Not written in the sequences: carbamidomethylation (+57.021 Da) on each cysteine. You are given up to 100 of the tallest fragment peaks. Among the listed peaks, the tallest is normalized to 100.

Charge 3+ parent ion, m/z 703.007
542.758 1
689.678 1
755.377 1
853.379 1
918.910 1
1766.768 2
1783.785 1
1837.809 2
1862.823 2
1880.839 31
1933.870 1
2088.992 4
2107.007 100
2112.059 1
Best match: LLPHTGENIALNETYVER + a calcium ion in place of two protons (+37.947 Da) (site open)
Confidence: about even
Observed mass: 2105.999 Da
Assignments:
b10²⁺ 542.758
y15-NH3 1766.768
y15 1783.785
y16-H2O 1862.823
y16 1880.839
precursor 2107.007

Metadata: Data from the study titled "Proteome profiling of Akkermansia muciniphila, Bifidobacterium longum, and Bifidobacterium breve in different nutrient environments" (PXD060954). Organism(s): Akkermansia muciniphila ATCC BAA-835. Conditions of this sample: strain: ATCC BAA-835; treatment: monoculture; medium: BHI base medium; material: cell pellet; time: 24 h. Proteins were cut into peptides with trypsin. Acquisition instrument: timsTOF Pro.